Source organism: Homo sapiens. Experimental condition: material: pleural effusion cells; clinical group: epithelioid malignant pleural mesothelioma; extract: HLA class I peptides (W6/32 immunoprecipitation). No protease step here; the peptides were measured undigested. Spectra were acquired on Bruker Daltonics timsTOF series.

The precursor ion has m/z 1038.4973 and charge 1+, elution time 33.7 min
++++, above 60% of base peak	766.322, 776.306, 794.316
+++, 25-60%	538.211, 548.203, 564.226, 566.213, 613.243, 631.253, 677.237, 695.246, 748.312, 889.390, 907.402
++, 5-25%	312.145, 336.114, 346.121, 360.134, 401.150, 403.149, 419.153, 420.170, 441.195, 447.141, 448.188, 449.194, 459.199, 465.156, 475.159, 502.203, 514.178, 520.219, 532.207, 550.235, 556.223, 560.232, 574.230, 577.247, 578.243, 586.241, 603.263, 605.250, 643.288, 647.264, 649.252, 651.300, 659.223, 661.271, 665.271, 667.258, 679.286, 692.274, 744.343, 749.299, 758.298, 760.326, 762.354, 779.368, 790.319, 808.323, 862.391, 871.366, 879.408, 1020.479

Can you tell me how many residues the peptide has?
Its length is 9 residues.

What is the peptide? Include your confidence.
VETEDGYIL (prob. 99%)

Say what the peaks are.
336.114 int(DGY), 346.121 int(TED), 360.134 int(ETE), 403.149 int(TEDG), 441.195 b4-18, 449.194 int(DGYI), 459.199 b4, 465.156 int(EDGY), 475.159 int(ETED), 556.223 b5-18, 574.230 b5, 603.263 a6, 613.243 b6-18, 631.253 b6, 766.322 a7, 776.306 b7-18, 794.316 b7, 879.408 a8, 889.390 b8-18, 907.402 b8, 1020.479 precursor-18